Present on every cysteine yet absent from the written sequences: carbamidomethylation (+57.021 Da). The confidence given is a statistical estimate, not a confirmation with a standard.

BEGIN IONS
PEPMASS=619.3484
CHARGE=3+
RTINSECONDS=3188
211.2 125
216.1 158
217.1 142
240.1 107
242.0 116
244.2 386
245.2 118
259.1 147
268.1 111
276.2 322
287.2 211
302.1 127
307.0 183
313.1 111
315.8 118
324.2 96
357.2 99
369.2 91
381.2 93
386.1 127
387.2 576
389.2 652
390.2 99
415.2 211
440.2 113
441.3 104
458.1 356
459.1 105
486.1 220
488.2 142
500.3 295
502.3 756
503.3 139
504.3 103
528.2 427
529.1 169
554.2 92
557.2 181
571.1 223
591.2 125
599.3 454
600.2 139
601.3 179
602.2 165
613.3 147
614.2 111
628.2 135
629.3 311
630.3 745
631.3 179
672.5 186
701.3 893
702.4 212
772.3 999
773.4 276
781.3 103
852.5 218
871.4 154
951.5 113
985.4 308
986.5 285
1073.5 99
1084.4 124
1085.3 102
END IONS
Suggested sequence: FGPIIAPSSDVAAQIITR - very strong
Modified residues: none
Molecular formula: C84H138N22O25
Mass error: +1.6 ppm
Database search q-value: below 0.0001
Taxon: Bacillus subtilis
Precursor neutral mass: 1855.023 Da
Order taken from the database: F1-P3, P7-S8, S9-D10, T17-R18
Fragment assignments: 276.2 is y2, 389.2 is y3, 502.3 is y4, 630.3 is y5, 315.8 is y5^2, 701.3 is y6, 772.3 is y7, 871.4 is y8, 1073.5 is y10, 629.3 is y12^2, 302.1 is b3, 415.2 is b4, 528.2 is b5, 599.3 is b6, 985.4 is b10, 1084.4 is b11, 500.3 is a5, 387.2 is a4 or y7^2, 390.2 is y3 iso1, 503.3 is y4 iso1, 529.1 is b5 iso1, 600.2 is b6 iso1, 631.3 is y5 iso1, 702.4 is y6 iso1, 773.4 is y7 iso1, 1085.3 is b11 iso1

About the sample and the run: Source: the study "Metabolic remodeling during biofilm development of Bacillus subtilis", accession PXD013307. The sample was sourced from Bacillus subtilis subsp. subtilis NCIB 3610 = ATCC 6051 = DSM 10. Sample details: strain: NCIB 3610; material: pellicle biofilm cells; time: 32 h. The proteins underwent trypsin digestion. MS2 fragmentation method: HCD. Expect fragment mass errors of up to 0.5 m/z.